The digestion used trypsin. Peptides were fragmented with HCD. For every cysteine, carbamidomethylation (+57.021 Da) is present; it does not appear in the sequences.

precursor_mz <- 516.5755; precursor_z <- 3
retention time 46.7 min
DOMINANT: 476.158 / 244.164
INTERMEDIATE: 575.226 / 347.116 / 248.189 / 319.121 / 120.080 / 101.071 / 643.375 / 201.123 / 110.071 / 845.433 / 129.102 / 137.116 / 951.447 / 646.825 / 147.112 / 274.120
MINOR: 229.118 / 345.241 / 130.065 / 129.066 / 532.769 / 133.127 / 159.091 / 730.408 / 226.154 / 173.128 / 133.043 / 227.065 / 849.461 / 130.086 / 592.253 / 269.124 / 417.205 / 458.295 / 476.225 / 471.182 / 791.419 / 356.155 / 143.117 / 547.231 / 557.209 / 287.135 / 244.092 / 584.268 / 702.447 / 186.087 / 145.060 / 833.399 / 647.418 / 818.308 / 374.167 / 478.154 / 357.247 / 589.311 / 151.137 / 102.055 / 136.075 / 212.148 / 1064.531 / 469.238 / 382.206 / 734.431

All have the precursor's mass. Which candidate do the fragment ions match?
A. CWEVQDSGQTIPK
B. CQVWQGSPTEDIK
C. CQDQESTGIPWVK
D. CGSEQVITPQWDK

Option: A; peptide: CWEVQDSGQTIPK. Matched ions (b and y): 11 for A, 1 for B, 1 for C and 1 for D.

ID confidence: confident, 99%
Ions assigned: immonium Q = 101.071 | immonium E = 102.055 | y(1)-H2O = 129.102 | y(1)-NH3 = 130.086 | a(1) = 133.043 | SG internal = 145.060 | y(1) = 147.112 | immonium W = 159.091 | GQ internal = 186.087 | EV-CO internal = 201.123 | y(2)-H2O = 226.154 | EV internal = 229.118 | QD internal = 244.092 | y(2) = 244.164 | GQT-H2O internal = 269.124 | GQT internal = 287.135 | a(2) = 319.121 | b(2) = 347.116 | y(3) = 357.247 | SGQT internal = 374.167 | y(4) = 458.295 | b(3) = 476.158 | a(4) = 547.231 | b(4) = 575.226 | y(6) = 643.375 | y(7) = 730.408 | b(6) = 818.308 | y(8) = 845.433